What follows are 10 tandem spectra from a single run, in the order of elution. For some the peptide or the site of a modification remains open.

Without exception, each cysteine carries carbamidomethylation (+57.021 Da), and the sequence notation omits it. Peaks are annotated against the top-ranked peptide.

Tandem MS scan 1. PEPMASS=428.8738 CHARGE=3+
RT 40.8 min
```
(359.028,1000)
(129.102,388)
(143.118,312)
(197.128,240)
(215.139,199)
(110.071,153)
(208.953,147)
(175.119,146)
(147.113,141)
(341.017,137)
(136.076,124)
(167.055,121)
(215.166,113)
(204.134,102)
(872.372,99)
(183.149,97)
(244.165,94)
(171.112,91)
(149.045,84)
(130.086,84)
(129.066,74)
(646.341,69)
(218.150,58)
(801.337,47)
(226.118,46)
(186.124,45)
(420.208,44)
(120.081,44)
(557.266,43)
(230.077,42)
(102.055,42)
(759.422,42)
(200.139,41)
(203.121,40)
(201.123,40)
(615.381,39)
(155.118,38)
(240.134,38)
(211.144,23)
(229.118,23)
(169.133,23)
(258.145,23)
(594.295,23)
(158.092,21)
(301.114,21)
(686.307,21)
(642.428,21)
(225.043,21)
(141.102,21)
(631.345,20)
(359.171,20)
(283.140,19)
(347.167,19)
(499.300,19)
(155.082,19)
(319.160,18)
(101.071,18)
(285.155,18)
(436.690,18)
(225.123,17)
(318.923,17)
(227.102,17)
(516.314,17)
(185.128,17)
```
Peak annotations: {"y(1)": 147.113, "y(2)": 204.134, "y(3)": 319.160, "y(4)": 420.208, "y(5)": 557.266, "y(6)": 686.307, "y(7)": 801.337, "y(8)": 872.372, "y(8)^2": 436.690, "b(2)": 171.112, "y(1)-H2O": 129.102, "y(1)-NH3": 130.086, "y(2)-H2O": 186.124, "a(2)": 143.118, "Imm-E": 102.055, "Imm-H": 110.071}
First choice: AVEIADEHTDGK - confident
Molecular formula: C53H85N15O22
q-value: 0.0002
Observed mass: 1283.600 Da
Order not shown by the fragments: A1-V2, E3-I4

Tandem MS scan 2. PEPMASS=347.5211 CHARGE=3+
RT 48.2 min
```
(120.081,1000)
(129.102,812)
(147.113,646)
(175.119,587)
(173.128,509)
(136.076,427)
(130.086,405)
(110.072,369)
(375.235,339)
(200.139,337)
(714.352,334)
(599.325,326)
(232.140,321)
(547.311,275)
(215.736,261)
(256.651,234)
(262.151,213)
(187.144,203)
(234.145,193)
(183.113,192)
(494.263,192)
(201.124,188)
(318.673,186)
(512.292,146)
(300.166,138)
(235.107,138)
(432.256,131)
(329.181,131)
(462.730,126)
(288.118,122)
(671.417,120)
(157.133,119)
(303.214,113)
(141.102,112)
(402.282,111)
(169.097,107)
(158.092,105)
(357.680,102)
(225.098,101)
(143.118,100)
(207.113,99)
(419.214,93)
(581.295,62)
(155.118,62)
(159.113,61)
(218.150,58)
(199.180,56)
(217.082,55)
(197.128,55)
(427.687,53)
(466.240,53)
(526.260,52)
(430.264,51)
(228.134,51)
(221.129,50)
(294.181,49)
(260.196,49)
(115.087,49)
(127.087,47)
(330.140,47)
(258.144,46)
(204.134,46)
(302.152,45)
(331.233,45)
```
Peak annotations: {"y(1)": 175.119, "y(2)": 262.151, "y(3)": 375.235, "y(4)": 512.292, "y(4)^2": 256.651, "y(5)": 599.325, "y(5)^2": 300.166, "y(6)": 714.352, "y(6)^2": 357.680, "y(1)-NH3": 158.092, "y(8)-NH3^2": 462.730, "Imm-H": 110.072}
First choice: VNLDSHISR - confident
Molecular formula: C43H73N15O15
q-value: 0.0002
Observed mass: 1039.541 Da
Order not shown by the fragments: V1-L3

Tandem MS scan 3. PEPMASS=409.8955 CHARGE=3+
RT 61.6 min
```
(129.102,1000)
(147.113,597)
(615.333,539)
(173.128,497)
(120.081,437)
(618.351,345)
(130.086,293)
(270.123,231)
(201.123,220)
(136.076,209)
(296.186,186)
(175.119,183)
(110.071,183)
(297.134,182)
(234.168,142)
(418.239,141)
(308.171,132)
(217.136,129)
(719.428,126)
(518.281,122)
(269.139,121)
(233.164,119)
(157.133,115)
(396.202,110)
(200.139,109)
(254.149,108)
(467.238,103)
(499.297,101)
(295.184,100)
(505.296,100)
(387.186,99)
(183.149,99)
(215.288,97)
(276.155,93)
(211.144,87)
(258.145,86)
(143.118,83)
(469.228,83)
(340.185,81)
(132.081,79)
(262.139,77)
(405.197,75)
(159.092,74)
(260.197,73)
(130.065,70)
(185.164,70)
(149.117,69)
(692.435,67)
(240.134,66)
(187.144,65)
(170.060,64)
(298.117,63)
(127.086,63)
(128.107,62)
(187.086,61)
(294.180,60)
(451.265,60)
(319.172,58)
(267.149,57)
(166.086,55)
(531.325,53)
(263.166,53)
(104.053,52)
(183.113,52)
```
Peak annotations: {"y(1)": 147.113, "y(2)": 276.155, "y(3)": 405.197, "y(4)": 518.281, "y(5)": 615.333, "y(5)^2": 308.171, "y(1)-H2O": 129.102, "y(1)-NH3": 130.086, "y(2)-H2O": 258.145, "y(3)-H2O": 387.186, "b(2)-H2O": 297.134, "b(2)-NH3": 298.117, "b(3)-H2O": 396.202, "b(4)-H2O": 467.238, "PLE internal": 340.185, "PLEE internal": 469.228, "Imm-W": 159.092}
First choice: QWVAKPLEEK - confident
Molecular formula: C57H90N14O16
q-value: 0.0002
Observed mass: 1226.665 Da
Order not shown by the fragments: Q1-K5

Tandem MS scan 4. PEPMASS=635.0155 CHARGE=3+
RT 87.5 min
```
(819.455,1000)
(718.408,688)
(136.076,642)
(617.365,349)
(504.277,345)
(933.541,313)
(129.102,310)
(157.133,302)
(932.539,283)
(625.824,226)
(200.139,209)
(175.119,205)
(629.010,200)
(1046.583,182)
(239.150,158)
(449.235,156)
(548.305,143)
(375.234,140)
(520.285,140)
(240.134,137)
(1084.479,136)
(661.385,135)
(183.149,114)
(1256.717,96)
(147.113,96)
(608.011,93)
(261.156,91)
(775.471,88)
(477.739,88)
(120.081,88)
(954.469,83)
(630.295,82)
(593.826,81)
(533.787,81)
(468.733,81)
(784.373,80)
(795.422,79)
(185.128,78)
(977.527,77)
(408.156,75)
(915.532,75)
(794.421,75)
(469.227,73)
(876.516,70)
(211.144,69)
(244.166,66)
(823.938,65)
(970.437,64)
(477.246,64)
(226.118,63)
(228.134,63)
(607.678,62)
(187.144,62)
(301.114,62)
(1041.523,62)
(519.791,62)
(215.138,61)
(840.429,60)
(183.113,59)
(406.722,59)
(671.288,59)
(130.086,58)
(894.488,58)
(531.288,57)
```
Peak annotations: {"y(1)": 175.119, "y(3)": 375.234, "y(4)": 504.277, "y(5)": 617.365, "y(6)": 718.408, "y(7)": 819.455, "y(8)": 932.539, "y(9)": 1046.583, "y(11)": 1256.717, "y(14)^2": 823.938, "b(2)-H2O": 239.150, "b(2)-NH3": 240.134, "b(2)-H2O^2": 120.081, "b(5)-NH3": 630.295, "b(7)-NH3": 840.429, "b(8)-NH3": 954.469, "b(8)-H2O^2": 477.246, "b(8)-NH3^2": 477.739, "b(9)-H2O^2": 533.787, "p-H2O^3": 629.010, "PL-CO internal": 183.149, "IT-CO internal": 187.144, "LN-CO internal": 200.139, "PL internal": 211.144, "IT internal": 215.138, "LN internal": 228.134, "y(8) M+1": 933.541}
First choice: QKM[Oxidation]DKPLNITTIETVR - confident
Molecular formula: C81H143N23O27S
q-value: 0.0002
Observed mass: 1902.025 Da
Order not shown by the fragments: Q1-K2, M3-K5, P6-L7, T14-V15

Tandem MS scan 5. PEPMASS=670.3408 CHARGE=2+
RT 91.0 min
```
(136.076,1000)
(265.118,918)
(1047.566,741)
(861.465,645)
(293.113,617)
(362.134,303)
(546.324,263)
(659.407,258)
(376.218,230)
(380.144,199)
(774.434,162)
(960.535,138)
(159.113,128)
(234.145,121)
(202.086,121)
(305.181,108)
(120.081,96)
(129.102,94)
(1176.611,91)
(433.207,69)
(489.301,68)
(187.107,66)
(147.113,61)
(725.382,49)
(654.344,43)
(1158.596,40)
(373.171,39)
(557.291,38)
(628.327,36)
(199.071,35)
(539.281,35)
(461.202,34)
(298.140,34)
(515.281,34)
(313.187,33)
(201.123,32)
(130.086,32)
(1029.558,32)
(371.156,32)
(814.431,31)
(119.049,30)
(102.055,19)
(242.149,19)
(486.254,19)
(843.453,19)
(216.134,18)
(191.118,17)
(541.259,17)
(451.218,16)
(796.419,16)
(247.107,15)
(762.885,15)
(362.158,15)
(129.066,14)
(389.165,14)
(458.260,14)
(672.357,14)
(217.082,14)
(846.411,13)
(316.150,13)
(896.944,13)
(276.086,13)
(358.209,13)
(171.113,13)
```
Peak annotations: {"y(1)": 147.113, "y(2)": 234.145, "y(3)": 305.181, "y(4)": 376.218, "y(5)": 489.301, "y(6)": 546.324, "y(7)": 659.407, "y(8)": 774.434, "y(9)": 861.465, "y(10)": 960.535, "y(11)": 1047.566, "y(12)": 1176.611, "b(2)": 293.113, "b(3)": 380.144, "y(1)-H2O": 129.102, "y(1)-NH3": 130.086, "y(2)-H2O": 216.134, "y(4)-H2O": 358.209, "y(9)-H2O": 843.453, "y(11)-H2O": 1029.558, "y(11)-H2O^2": 515.281, "y(12)-H2O": 1158.596, "b(3)-H2O": 362.134, "b(4)-H2O": 461.202, "a(2)": 265.118, "SV-CO internal": 159.113, "LG internal": 171.113, "SV internal": 187.107, "ES-H2O internal": 199.071, "ES internal": 217.082, "GLA internal": 242.149, "ESV-H2O internal": 298.140, "GLAA internal": 313.187, "ESV internal": 316.150, "SDLG internal": 373.171, "SVSD internal": 389.165, "Imm-E": 102.055, "Imm-Y": 136.076}
First choice: YESVSDLGLAASK - confident
Molecular formula: C58H94N14O22
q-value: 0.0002
Observed mass: 1338.667 Da
Order not shown by the fragments: none

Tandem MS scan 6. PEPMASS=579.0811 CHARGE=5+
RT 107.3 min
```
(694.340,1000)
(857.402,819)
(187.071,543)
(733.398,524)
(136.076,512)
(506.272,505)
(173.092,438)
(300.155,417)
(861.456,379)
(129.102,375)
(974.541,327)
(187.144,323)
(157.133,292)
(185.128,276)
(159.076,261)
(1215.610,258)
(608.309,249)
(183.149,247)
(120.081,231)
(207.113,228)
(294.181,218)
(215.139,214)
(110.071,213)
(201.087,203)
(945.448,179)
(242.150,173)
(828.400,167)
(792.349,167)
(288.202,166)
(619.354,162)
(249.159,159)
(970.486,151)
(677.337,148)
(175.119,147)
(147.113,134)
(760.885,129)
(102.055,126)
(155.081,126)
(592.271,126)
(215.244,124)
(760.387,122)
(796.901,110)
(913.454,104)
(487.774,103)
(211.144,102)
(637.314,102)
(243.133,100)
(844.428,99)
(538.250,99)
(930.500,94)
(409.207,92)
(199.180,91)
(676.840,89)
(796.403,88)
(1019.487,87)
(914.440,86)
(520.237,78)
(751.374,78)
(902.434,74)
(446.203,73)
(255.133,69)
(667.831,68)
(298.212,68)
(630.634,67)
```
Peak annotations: {"y(1)": 175.119, "y(2)": 288.202, "y(8)": 1019.487, "y(10)": 1215.610, "y(10)^2": 608.309, "y(11)^2": 676.840, "y(14)^2": 828.400, "y(16)^2": 945.448, "y(16)^3": 630.634, "b(2)": 201.087, "b(7)": 792.349, "y(7)-H2O": 914.440, "y(11)-H2O^2": 667.831, "y(14)-CH4SO^2": 796.403, "y(16)-CH4SO^2": 913.454, "a(2)": 173.092, "NYEL internal": 520.237, "Imm-E": 102.055, "Imm-H": 110.071, "Imm-F": 120.081, "Imm-Y": 136.076, "y(11)^2 M+1": 677.337, "y(14)-CH4SO^2 M+1": 796.901}
First choice: AEGENYKPLSFGM[Oxidation]VHPVSTHNYELR - fairly confident
Molecular formula: C128H191N35O40S
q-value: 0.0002
Observed mass: 2890.369 Da
Order not shown by the fragments: A1-E2, G3-K7, P8-L9, S10-F11, G12-V14, P16-V17, S18-E23

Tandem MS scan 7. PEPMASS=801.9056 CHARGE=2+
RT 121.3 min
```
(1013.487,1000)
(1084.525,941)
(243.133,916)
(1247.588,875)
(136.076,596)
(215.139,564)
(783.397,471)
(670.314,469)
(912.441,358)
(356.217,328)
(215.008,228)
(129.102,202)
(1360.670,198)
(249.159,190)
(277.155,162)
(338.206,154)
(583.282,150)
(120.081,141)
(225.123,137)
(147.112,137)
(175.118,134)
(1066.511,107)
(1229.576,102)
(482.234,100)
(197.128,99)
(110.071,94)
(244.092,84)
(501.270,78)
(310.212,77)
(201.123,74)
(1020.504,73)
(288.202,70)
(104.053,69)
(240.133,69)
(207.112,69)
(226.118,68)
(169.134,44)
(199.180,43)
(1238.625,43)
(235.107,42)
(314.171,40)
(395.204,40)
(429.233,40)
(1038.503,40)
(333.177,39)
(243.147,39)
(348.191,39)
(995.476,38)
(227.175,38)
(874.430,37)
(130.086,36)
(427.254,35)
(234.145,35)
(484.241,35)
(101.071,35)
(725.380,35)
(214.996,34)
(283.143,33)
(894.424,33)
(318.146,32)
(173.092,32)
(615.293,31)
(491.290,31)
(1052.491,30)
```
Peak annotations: {"y(1)": 175.118, "y(3)": 395.204, "y(4)": 482.234, "y(5)": 583.282, "y(6)": 670.314, "y(7)": 783.397, "y(8)": 912.441, "y(9)": 1013.487, "y(10)": 1084.525, "y(11)": 1247.588, "y(12)": 1360.670, "b(2)": 243.133, "b(3)": 356.217, "y(8)-H2O": 894.424, "y(9)-H2O": 995.476, "y(10)-H2O": 1066.511, "y(11)-H2O": 1229.576, "y(11)-H2O^2": 615.293, "b(2)-H2O": 225.123, "b(3)-H2O": 338.206, "b(4)-H2O": 501.270, "a(2)": 215.139, "AT internal": 173.092, "LL-CO internal": 199.180, "LS internal": 201.123, "YA-CO internal": 207.112, "LL internal": 227.175, "YA internal": 235.107, "LY-CO internal": 249.159, "LY internal": 277.155, "LYA internal": 348.191, "Imm-Y": 136.076}
First choice: ELLYATELSTSGYR - confident
Molecular formula: C71H111N17O25
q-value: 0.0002
Observed mass: 1601.797 Da
Order not shown by the fragments: E1-L2, G12-Y13

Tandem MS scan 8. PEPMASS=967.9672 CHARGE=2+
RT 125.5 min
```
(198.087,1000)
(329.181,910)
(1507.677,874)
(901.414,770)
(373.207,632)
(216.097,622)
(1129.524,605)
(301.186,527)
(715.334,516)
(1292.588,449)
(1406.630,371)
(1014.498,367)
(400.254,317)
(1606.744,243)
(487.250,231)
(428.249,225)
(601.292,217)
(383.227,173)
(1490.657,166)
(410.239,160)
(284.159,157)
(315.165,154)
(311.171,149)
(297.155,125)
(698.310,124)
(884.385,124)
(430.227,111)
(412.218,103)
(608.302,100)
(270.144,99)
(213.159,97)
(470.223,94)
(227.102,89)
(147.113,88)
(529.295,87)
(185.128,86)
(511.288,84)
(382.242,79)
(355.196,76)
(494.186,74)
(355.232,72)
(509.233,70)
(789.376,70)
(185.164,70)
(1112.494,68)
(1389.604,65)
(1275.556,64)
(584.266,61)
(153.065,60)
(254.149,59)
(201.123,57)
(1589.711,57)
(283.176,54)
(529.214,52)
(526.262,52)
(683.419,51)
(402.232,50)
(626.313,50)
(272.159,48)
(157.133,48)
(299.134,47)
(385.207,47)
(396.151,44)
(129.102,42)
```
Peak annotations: {"y(1)": 147.113, "y(3)": 373.207, "y(4)": 487.250, "y(5)": 601.292, "y(6)": 715.334, "y(7)": 901.414, "y(8)": 1014.498, "y(9)": 1129.524, "y(10)": 1292.588, "y(11)": 1406.630, "y(12)": 1507.677, "y(13)": 1606.744, "b(3)": 216.097, "b(4)": 329.181, "b(5)": 428.249, "b(6)": 529.295, "y(1)-H2O": 129.102, "y(3)-H2O": 355.196, "y(4)-NH3": 470.223, "y(5)-NH3": 584.266, "y(6)-NH3": 698.310, "y(7)-NH3": 884.385, "y(9)-NH3": 1112.494, "y(10)-NH3": 1275.556, "y(11)-NH3": 1389.604, "y(12)-NH3": 1490.657, "y(13)-NH3": 1589.711, "b(3)-H2O": 198.087, "b(4)-H2O": 311.171, "b(5)-H2O": 410.239, "b(6)-H2O": 511.288, "b(7)-NH3": 626.313, "b(8)-NH3": 789.376, "a(4)": 301.186, "a(5)": 400.254, "AL-CO internal": 157.133, "AL internal": 185.128, "LV-CO internal": 185.164, "VT internal": 201.123, "LV internal": 213.159, "PE internal": 227.102, "SAL-H2O internal": 254.149, "SAL internal": 272.159, "VTN-H2O internal": 297.155, "VTN internal": 315.165, "TNYD internal": 494.186, "WNNN internal": 529.214}
First choice: GSALVTNYDIWNNNPEK - confident
Molecular formula: C85H127N23O29
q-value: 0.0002
Observed mass: 1933.920 Da
Order not shown by the fragments: G1-A3, P15-E16

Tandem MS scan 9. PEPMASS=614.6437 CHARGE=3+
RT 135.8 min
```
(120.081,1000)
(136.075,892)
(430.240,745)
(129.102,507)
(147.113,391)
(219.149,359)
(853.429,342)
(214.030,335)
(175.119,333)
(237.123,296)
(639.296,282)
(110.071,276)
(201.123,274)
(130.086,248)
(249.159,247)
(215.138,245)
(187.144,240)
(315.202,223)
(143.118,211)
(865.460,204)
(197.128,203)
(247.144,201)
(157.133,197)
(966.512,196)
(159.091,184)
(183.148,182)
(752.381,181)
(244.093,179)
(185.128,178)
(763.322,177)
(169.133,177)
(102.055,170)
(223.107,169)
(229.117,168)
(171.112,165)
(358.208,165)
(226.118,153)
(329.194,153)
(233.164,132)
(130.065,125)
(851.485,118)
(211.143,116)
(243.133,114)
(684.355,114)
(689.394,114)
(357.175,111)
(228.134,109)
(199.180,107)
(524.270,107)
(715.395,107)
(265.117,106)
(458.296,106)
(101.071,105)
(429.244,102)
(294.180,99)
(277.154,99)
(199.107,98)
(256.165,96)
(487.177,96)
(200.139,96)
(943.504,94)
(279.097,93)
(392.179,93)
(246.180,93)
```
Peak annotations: {"y(1)": 147.113, "y(2)": 246.180, "y(4)": 524.270, "y(5)": 639.296, "y(6)": 752.381, "y(7)": 853.429, "y(8)": 966.512, "b(2)": 277.154, "b(3)": 392.179, "b(6)": 763.322, "y(1)-H2O": 129.102, "y(1)-NH3": 130.086, "a(2)": 249.159, "NEI internal": 357.175, "DQNE internal": 487.177, "Imm-Q": 101.071, "Imm-E": 102.055, "Imm-Y": 136.075}
First choice: LYDQNEILTIDDYVK - confident
Molecular formula: C83H128N18O29
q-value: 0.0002
Observed mass: 1840.909 Da
Order not shown by the fragments: L1-Y2, Q4-E6, D12-Y13

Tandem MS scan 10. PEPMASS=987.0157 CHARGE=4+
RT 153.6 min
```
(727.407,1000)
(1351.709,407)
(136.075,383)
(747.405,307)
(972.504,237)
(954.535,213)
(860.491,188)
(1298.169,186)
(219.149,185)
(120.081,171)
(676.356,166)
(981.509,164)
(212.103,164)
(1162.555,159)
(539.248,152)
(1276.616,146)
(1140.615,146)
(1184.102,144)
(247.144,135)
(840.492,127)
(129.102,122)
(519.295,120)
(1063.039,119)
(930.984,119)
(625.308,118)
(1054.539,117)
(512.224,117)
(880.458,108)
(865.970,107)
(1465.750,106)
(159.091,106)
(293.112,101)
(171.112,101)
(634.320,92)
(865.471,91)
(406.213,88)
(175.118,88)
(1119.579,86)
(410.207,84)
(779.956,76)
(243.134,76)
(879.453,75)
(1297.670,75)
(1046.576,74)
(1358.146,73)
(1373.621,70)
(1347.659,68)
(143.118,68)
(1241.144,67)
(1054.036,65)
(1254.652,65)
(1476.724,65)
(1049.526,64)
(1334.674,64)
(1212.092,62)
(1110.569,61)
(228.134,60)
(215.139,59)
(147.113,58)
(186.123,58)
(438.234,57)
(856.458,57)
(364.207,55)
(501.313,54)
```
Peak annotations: {"y(1)": 175.118, "y(4)": 501.313, "y(6)": 727.407, "y(6)^2": 364.207, "y(7)": 840.492, "y(8)": 954.535, "y(9)": 1140.615, "y(10)": 1254.652, "y(11)": 1351.709, "y(11)^2": 676.356, "y(12)": 1465.750, "b(2)": 171.112, "b(16)^2": 865.471, "b(17)^2": 930.984, "b(18)^2": 981.509, "b(19)^2": 1063.039, "b(20)^2": 1119.579, "b(21)^2": 1184.102, "b(23)^2": 1297.670, "y(11)-NH3": 1334.674, "b(5)-H2O^2": 219.149, "b(16)-H2O^2": 856.458, "b(18)-H2O^2": 972.504, "b(19)-H2O^2": 1054.036, "b(20)-H2O^2": 1110.569, "a(2)": 143.118, "GK internal": 186.123, "NP internal": 212.103, "LE-CO internal": 215.139, "LN internal": 228.134, "LE internal": 243.134, "NPNW internal": 512.224, "PNWNI internal": 625.308, "Imm-F": 120.081, "Imm-Y": 136.075, "Imm-W": 159.091, "b(16)^2 M+1": 865.970, "b(19)-H2O^2 M+1": 1054.539, "b(23)^2 M+1": 1298.169}
First choice: AVVGKPERPTPIFSSYMTYLELNPNWNIPENLVR - tentative; AVVGKPERPTPLFSSYMTYIELNPNWNIPENLVR - tentative
The sequence fits with Ile and with Leu.
Observed mass: 3944.034 Da

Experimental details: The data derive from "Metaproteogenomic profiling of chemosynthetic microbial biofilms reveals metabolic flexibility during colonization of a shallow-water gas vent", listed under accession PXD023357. Conditions of this sample: organism: microbial mat metagenome (Epsilon- and Gammaproteobacteria); material: filamentous microbial biofilm; setting: shallow-water marine gas vent, about 3 m depth; extract: total protein, Laemmli buffer and urea, in-gel trypsin digest; method: label-free nanoLC-MS/MS, C18, Q Exactive HF, data-dependent acquisition. The protease here was trypsin.